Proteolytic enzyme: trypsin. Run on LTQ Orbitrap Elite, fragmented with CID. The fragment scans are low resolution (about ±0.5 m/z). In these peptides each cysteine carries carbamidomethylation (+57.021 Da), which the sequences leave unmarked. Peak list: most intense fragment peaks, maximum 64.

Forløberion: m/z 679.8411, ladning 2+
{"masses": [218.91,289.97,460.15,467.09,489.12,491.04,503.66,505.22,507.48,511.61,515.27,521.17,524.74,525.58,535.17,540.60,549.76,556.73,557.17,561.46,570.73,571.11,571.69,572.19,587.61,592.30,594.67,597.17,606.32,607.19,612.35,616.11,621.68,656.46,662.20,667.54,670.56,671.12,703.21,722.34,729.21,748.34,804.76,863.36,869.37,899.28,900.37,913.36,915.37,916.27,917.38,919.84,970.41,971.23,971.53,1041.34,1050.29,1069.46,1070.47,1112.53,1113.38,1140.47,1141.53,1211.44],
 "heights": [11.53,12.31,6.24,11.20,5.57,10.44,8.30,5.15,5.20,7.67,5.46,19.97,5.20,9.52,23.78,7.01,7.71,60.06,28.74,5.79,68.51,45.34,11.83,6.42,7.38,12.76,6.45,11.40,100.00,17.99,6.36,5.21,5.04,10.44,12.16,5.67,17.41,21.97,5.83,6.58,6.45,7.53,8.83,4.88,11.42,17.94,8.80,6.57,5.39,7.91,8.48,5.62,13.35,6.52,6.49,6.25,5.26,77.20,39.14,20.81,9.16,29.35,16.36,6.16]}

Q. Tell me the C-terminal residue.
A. E (glutamate).

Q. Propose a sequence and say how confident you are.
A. {"YLTGHMPVAVAAE": "98%"}

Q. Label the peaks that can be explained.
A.
y(2): 218.91
y(3): 289.97
y(5): 460.15
y(10)(2+): 491.04
b(5): 572.19
b(6): 703.21
b(8): 899.28
b(9): 970.41
b(10): 1069.46
b(10)(2+): 535.17
b(11): 1140.47
b(11)(2+): 570.73
b(12): 1211.44
b(12)(2+): 606.32
a(10): 1041.34
p-18(2+): 670.56
b(8) isotope: 900.37
b(9) isotope: 971.23
b(10) isotope: 1070.47
b(11) isotope: 1141.53